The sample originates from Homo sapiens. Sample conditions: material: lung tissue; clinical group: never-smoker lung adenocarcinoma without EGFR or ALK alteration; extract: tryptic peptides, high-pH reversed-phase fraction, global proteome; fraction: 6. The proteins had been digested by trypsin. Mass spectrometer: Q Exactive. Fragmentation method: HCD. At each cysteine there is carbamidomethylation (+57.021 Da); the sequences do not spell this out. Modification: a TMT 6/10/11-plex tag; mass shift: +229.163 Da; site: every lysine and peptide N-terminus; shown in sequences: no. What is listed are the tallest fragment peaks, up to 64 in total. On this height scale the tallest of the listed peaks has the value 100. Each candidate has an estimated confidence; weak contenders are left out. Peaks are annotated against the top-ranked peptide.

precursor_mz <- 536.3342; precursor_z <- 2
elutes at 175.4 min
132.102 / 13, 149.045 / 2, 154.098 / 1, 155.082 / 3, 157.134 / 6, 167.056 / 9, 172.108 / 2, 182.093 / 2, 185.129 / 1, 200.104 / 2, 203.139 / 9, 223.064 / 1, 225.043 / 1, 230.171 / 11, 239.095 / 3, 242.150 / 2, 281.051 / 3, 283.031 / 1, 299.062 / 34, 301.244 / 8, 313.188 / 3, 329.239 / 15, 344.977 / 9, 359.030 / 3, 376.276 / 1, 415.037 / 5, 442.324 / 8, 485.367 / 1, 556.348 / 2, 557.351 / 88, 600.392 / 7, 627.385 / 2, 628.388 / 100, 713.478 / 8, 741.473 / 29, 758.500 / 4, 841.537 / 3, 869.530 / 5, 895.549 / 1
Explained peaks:
y1 +I: 132.102
y2 +A: 203.139
b1 +V: 329.239
b2 +L: 442.324
b3 +D: 557.351
b4 +A: 628.388
b5 +L: 741.473
b6 +Q: 869.530
y2-H2O: 185.129
y3-H2O: 313.188
a1: 301.244
a4: 600.392
a5: 713.478
a6: 841.537
int QA-CO: 172.108
int QA: 200.104
int LQ: 242.150
intact tag: 230.171
Peptide call: VLDALQAI - almost certain
PTMs: only the fixed ones | Calculated monoisotopic mass: 1070.6539 Da | Error: -0.0 ppm | Intensity explained: 77% | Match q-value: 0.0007 | Protein match: Carbonic anhydrase 1 (CA1, P00915) | Location: 161-168 | Protein's organism: Homo sapiens | Cleavage: one end was not made by the enzyme